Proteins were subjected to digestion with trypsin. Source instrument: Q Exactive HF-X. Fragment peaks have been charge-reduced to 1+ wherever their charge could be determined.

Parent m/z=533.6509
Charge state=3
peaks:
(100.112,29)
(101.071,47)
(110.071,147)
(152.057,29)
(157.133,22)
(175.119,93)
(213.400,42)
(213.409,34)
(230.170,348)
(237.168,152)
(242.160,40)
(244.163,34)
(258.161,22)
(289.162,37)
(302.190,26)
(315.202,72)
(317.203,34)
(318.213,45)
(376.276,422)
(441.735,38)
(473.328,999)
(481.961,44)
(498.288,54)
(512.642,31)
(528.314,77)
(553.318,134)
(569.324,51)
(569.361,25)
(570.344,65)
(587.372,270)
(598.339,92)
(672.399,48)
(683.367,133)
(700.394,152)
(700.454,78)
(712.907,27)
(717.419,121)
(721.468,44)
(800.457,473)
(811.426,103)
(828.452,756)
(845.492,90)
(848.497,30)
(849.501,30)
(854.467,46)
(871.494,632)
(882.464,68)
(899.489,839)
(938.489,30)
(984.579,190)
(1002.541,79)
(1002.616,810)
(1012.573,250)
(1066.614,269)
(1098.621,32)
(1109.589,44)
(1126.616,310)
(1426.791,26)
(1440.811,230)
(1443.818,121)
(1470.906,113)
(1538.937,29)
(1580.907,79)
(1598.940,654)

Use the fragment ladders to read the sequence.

The precursor, m/z 533.6509 with charge state 3+, has neutral mass 1597.931 Da.

For the y series, read from the C-terminus and start from water plus a proton (19.018):
y1 376.276: +357.258 = K(+229.16)
y2 473.328: +97.052 = P
y3 587.372: +114.044 = N
y4 700.454: +113.082 = L/I
Last y ion to whole peptide (MH+): 898.48 = a stretch of undetermined residues

The b series is read from the N-terminus and starts from a proton (1.007):
b ion 700.394: +699.387 = a stretch of undetermined residues
b ion 828.452: +128.058 = Q
b ion 899.489: +71.037 = A
b ion 1012.573: +113.084 = L/I
b ion 1126.616: +114.043 = N
Whole peptide (MH+, less water) minus the last b ion: 454.31 = a gap consistent with K(+229.16) + P

So far the sequence reads <699.387>QALNPK[+229.1629], with masses in place of the unread parts. L stands for leucine or isoleucine, which have the same mass.

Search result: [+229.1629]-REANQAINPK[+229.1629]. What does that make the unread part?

699.387 Da is [+229.1629]-REAN, whose residues add up to 699.387.
Calculated mass 1597.931 Da; observed 1597.931 Da.

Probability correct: 0.99
Interpreted peaks: imm(Q) = 101.071 | tag ion = 230.170 | y2^2+ = 237.168 | b2^2+ = 258.161 | y1 = 376.276 | b6-NH3^2+ = 441.735 | y2 = 473.328 | b2-NH3 = 498.288 | b3-NH3 = 569.324 | y3-H2O = 569.361 | y3-NH3 = 570.344 | y3 = 587.372 | y9-H2O^2+ = 598.339 | a4 = 672.399 | b4-NH3 = 683.367 | b4 = 700.394 | y4 = 700.454 | a5 = 800.457 | b5-NH3 = 811.426 | b5 = 828.452 | a6 = 871.494 | b6-NH3 = 882.464 | b6 = 899.489 | a7 = 984.579 | b7 = 1012.573 | a8 = 1098.621 | b8-NH3 = 1109.589 | b8 = 1126.616 | parent = 1598.940